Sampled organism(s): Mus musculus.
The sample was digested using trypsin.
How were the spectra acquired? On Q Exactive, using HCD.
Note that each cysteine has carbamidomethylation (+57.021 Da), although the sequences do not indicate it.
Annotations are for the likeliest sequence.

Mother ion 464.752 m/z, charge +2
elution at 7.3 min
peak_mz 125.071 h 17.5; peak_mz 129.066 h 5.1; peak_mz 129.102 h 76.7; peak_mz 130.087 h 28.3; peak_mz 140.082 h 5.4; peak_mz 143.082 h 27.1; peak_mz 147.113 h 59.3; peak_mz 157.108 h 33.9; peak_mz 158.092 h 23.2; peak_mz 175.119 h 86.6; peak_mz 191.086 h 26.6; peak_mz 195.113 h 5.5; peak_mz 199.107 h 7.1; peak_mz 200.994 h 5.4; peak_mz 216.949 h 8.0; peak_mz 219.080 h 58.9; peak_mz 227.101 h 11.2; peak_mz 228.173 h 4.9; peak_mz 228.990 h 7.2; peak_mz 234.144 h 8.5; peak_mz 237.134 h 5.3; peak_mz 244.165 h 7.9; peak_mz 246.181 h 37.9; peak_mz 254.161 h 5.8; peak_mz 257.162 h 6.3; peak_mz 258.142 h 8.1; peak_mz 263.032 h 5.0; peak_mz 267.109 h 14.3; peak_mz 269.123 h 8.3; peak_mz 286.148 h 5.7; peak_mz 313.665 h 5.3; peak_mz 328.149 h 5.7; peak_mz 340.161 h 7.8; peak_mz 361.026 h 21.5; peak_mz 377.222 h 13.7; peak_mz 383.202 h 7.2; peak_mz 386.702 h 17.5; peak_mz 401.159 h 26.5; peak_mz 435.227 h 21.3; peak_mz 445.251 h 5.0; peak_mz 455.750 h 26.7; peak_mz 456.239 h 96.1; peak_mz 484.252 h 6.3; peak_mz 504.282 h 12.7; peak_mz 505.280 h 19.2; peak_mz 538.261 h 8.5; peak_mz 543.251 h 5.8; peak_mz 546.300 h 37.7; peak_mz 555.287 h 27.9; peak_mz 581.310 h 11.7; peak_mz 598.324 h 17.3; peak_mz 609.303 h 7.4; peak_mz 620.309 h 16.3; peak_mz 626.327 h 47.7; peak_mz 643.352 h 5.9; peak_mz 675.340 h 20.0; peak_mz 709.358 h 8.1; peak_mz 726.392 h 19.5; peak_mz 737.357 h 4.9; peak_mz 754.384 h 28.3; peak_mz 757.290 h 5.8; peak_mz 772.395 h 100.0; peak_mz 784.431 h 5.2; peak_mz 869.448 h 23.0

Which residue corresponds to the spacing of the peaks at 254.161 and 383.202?
They sit 129.041 apart, and that matches glutamate (E) (residue mass 129.043).

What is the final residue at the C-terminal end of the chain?
That is arginine (R).

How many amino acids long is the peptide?
8 residues.

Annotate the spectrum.
175.12 y1 +R | 445.25 y4 +AAQ | 546.30 y5 +T | 675.34 y6 +E | 772.40 y7 +P | 386.70 y7++ | 254.16 b2 +RP | 383.20 b3 +E | 484.25 b4 +T | 555.29 b5 +A | 626.33 b6 +A | 313.67 b6++ | 754.38 b7 +Q | 157.11 y1-H2O | 158.09 y1-NH3 | 286.15 y2-NH3 | 237.13 b2-NH3 | 538.26 b5-NH3 | 609.30 b6-NH3 | 737.36 b7-NH3 | 726.39 a7 | 455.75 parent-H2O++ | 456.24 parent-NH3++ | 143.08 int(AA) | 199.11 int(PE-CO) | 227.10 int(PE) | 328.15 int(PET)

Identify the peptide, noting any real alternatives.
RPETAAQR
Probability: 0.99

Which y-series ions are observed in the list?
y1, y4, y5, y6 and y7.